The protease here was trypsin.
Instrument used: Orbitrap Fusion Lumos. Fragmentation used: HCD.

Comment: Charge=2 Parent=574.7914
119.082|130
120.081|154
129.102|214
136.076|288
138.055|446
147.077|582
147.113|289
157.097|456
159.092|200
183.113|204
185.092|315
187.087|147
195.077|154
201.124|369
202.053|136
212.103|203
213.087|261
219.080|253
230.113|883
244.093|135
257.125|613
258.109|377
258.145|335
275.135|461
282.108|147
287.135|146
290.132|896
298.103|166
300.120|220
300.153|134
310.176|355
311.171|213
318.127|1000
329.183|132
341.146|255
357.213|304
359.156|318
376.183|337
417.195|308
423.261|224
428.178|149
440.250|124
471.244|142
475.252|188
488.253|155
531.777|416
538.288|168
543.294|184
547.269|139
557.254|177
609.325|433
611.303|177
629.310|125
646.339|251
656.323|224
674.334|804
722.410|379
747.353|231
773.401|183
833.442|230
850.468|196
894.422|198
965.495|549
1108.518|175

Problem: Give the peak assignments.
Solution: y(2) (147.077), y(3) (275.135), y(4) (376.183), y(5) (475.252), b(2) (318.127), b(3) (417.195), b(6) (674.334), b(7) (773.401), y(3)-H2O (257.125), y(3)-NH3 (258.109), y(4)-NH3 (359.156), b(2)-H2O (300.120), b(5)-H2O (557.254), b(6)-H2O (656.323), a(2) (290.132), a(6) (646.339), internal VTG (258.145), internal TQG (287.135), internal VTQ-H2O (311.171), internal VTQ (329.183), internal VTGV (357.213), W immonium (159.092)

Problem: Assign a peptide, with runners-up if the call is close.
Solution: MWVTGVVTQGA
Certainty: 99%

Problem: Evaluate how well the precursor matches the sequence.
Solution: The calculated m/z comes out at 574.7921, for an error of -1.2 ppm.

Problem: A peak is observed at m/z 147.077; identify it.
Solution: The peak at m/z 147.077 belongs to y(2), i.e. the last 2 residues (GA), charge 1+.